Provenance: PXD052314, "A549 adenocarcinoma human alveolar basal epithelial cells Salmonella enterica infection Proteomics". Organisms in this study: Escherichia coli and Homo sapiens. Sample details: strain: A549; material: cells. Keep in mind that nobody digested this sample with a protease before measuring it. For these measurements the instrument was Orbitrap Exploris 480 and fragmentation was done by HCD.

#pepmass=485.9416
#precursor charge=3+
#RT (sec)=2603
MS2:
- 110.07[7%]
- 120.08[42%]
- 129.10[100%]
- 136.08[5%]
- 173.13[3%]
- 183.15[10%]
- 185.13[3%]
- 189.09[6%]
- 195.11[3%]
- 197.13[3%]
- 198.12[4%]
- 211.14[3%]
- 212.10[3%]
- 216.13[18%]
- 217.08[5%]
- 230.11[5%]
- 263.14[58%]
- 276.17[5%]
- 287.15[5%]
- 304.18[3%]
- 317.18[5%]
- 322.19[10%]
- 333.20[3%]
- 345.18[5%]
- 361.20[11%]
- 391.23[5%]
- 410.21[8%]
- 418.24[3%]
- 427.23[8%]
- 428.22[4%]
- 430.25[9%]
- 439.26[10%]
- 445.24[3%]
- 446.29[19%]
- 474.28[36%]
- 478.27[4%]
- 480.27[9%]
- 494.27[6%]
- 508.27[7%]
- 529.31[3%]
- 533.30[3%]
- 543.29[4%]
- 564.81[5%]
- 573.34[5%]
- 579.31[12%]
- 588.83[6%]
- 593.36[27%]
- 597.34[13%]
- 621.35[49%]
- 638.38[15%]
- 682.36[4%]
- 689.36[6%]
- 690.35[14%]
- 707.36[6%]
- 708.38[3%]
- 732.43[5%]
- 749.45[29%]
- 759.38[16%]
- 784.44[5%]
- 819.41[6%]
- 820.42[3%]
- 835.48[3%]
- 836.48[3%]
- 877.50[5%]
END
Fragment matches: y(2) +PF = 263.14, y(3) +K = 391.23, y(4) +S = 478.27, y(5) +T = 579.31, y(6) +Q = 707.36, y(7) +K = 835.48, y(7)^2 = 418.24, b(3) +RGF = 361.20, b(4) +I = 474.28, b(5) +F = 621.35, b(6) +K = 749.45, b(7) +Q = 877.50, b(7)^2 = 439.26, b(9)^2 +TS = 533.30, b(10)^2 +K = 597.34, y(6)-H2O = 689.36, y(6)-NH3 = 690.35, y(6)-H2O^2 = 345.18, b(6)-NH3 = 732.43, b(7)-H2O^2 = 430.25, b(10)-NH3^2 = 588.83, a(3) = 333.20, a(4) = 446.29, a(5) = 593.36, parent-NH3^3 = 480.27, internal TS = 189.09, internal SK-H2O = 198.12, internal QT-H2O = 212.10, internal SK = 216.13, internal QT = 230.11, internal FK = 276.17, internal TSK = 317.18, internal KQTS = 445.24, immonium F = 120.08, y(7) iso1 = 836.48
Matches:
  RGFIFKQTSKPF (99%)
Modifications: none
Theoretical neutral mass: 1454.8034 Da
Mass error: -0.3 ppm
From protein: ERI1 exoribonuclease 3 (ERI3, O43414)
Measured neutral mass: 1454.803 Da